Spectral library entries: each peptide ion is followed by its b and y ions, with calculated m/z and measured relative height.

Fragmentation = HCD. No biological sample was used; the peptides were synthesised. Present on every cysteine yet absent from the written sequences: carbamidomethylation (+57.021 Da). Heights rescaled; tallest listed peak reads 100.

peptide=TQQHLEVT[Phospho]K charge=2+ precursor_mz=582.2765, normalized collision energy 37
147.113:34 y1
230.114:100 b2
358.172:17 b3
495.231:26 b4
608.315:29 b5
737.358:67 b6

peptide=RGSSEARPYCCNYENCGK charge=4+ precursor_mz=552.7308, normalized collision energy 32
147.113:6 y1
204.134:13 y2
259.122:2 b5^2
301.162:2 b3
364.165:22 y3
372.691:30 b7^2
385.661:4 y6^2
388.194:6 b4
388.845:3 b10^3
421.217:5 b8^2
478.208:49 y4
480.203:3 b12^3
502.749:94 b9^2
517.237:12 b5
534.558:9 b13^3
582.764:100 b10^2
588.274:2 b6
607.250:47 y5
662.780:24 b11^2
719.801:70 b12^2
744.375:2 b7
770.314:25 y6
801.333:8 b13^2
865.854:2 b14^2
884.357:6 y7
1044.387:1 y8

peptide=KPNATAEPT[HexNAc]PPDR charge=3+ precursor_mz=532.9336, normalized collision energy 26
175.119:20 y1
226.155:18 b2
242.629:40 y4^2
340.198:9 b3
356.685:7 b7^2
387.199:7 y3
405.211:8 b8^2
411.235:9 b4
443.219:6 y6^2
484.251:95 y4
512.283:12 b5
583.320:23 b6
712.362:100 b7
885.431:4 y6

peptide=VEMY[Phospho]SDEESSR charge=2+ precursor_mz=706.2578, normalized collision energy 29
175.119:8 y1
229.118:66 b2
262.151:7 y2
349.183:16 y3
360.159:7 b3
478.226:16 y4
592.202:100 y9^2
603.188:8 b4
607.268:19 y5
656.724:11 y10^2
722.295:17 y6
809.327:68 y7
1052.357:62 y8
1183.397:85 y9

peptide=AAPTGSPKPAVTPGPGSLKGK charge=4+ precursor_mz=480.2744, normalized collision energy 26
143.081:26 b2
147.113:2 y1
204.134:3 y2
266.676:1 y5^2
332.229:2 y3
343.713:39 y7^2
372.224:2 y8^2
403.571:32 y13^3
420.751:100 y9^2
445.313:3 y4
471.274:17 y10^2
478.621:1 y15^3
520.809:2 y11^2
526.638:8 y17^3
532.345:5 y5
556.327:2 y12^2
560.321:11 y18^3
589.367:15 y6
592.672:79 y19^3
604.854:22 y13^2
686.420:19 y7
717.427:3 y15^2
743.441:15 y8
760.943:1 y16^2
789.454:8 y17^2
839.978:6 y18^2
840.494:42 y9
941.541:4 y10

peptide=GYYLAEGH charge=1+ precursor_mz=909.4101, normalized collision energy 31
156.077:87 y1
213.098:100 y2
221.092:11 b2
342.141:66 y3
384.155:88 b3
413.178:66 y4
497.239:14 b4
526.262:34 y5
568.277:12 b5
689.325:18 y6

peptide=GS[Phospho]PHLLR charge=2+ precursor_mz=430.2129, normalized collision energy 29
175.119:18 y1
269.677:17 y4^2
288.203:17 y2
318.203:38 y5^2
343.157:3 b6^2
401.287:53 y3
538.346:100 y4
635.399:10 y5

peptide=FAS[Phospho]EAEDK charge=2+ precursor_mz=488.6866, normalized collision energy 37
147.113:53 y1
219.113:33 b2
262.140:100 y2
391.182:31 y3
462.219:68 y4
591.262:18 y5
758.260:4 y6

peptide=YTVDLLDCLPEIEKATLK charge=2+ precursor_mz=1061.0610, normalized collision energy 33
147.113:9 y1
260.197:10 y2
265.118:35 b2
361.245:8 y3
432.282:12 y4
479.214:42 b4
514.803:2 y9^2
560.377:23 y5
592.298:14 b5
689.419:15 y6
705.382:9 b6
708.874:3 y12^2
802.503:8 y7
820.409:8 b7
821.958:3 y14^2
879.471:6 y15^2
931.546:3 y8
1028.599:100 y9
1141.683:18 y10
1301.713:23 y11
1416.740:40 y12
1529.824:19 y13